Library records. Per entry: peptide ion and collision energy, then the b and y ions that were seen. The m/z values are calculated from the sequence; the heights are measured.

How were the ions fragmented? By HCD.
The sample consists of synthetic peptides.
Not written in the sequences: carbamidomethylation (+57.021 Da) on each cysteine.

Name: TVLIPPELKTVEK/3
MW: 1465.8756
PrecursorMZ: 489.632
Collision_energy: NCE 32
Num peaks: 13
147.113 5 y1
201.123 18 b2
276.155 1 y2
314.207 5 b3
472.277 18 y8(2+)
476.271 2 y4
520.803 100 y9(2+)
577.345 1 y10(2+)
604.366 1 y5
717.451 2 y6
846.493 2 y7
943.546 12 y8
1040.599 10 y9

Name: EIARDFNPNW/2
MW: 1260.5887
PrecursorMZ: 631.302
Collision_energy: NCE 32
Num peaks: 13
205.097 12 y1
243.134 4 b2
319.140 7 y2
416.193 21 y3
423.709 2 b7(2+)
470.272 2 b4
472.235 4 b8(2+)
585.299 7 b5
732.367 10 b6
846.410 100 b7
943.463 2 b8
1019.469 6 y8
1057.506 22 b9

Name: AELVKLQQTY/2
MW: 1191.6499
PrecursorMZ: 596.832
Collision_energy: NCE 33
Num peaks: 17
182.081 45 y1
201.087 100 b2
283.129 37 y2
314.171 50 b3
411.187 5 y3
413.239 13 b4
455.771 1 b8(2+)
506.295 2 b9(2+)
539.246 4 y4
541.334 3 b5
654.419 16 b6
780.425 34 y6
782.477 17 b7
879.493 23 y7
910.536 11 b8
992.578 21 y8
1011.583 2 b9

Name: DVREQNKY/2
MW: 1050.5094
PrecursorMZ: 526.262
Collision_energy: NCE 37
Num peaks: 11
182.081 37 y1
215.103 13 b2
310.176 21 y2
371.204 22 b3
424.219 3 y3
468.749 23 y7(2+)
500.246 34 b4
628.305 69 b5
742.348 100 b6
837.421 8 y6
870.443 29 b7

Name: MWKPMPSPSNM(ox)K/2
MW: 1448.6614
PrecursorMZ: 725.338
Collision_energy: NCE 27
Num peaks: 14
147.113 4 y1
294.148 3 y2
318.127 47 b2
446.222 8 b3
502.731 3 y9(2+)
543.275 4 b4
566.778 26 y10(2+)
592.276 11 y5
659.818 3 y11(2+)
674.315 6 b5
776.361 20 y7
907.401 3 y8
1004.454 100 y9
1132.549 6 y10

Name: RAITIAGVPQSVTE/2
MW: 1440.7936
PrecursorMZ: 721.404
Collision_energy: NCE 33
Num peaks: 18
148.060 8 y1
249.108 32 y2
341.230 2 b3
342.214 2 b7(2+)
391.748 2 b8(2+)
435.209 2 y4
440.274 2 b9(2+)
442.277 1 b4
547.819 2 b11(2+)
555.361 4 b5
626.398 5 b6
647.878 1 b13(2+)
660.320 20 y6
683.420 13 b7
782.488 100 b8
1007.600 8 b10
1094.632 7 b11
1193.700 9 b12

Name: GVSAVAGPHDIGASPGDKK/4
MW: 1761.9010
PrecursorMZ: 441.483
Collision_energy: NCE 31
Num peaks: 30
147.113 17 y1
157.097 43 b2
244.129 11 b3
272.658 29 y5(2+)
275.208 41 y2
315.166 3 b4
316.174 9 y6(2+)
380.203 4 y8(2+)
390.235 3 y3
414.235 2 b5
426.886 2 y13(3+)
447.256 14 y4
450.565 2 y14(3+)
483.588 4 y15(3+)
494.259 3 y10(2+)
544.309 62 y5
562.788 13 y11(2+)
566.791 2 b13(2+)
569.300 1 y18(3+)
611.315 21 y12(2+)
631.341 19 y6
639.826 36 y13(2+)
675.344 100 y14(2+)
702.378 4 y7
724.878 51 y15(2+)
759.400 27 y8
760.397 17 y16(2+)
872.484 14 y9
987.511 13 y10
1124.569 4 y11

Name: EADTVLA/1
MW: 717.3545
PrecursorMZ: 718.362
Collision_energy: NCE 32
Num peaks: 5
201.087 21 b2
203.139 17 y2
316.114 50 b3
417.162 100 b4
516.230 52 b5

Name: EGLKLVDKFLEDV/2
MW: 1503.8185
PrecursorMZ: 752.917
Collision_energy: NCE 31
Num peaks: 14
187.071 22 b2
300.155 11 b3
428.250 15 b4
541.334 34 b5
603.342 62 y10(2+)
640.403 20 b6
659.884 11 y11(2+)
688.395 38 y12(2+)
750.403 38 y6
755.430 30 b7
865.430 61 y7
964.499 93 y8
1077.583 100 y9
1205.678 27 y10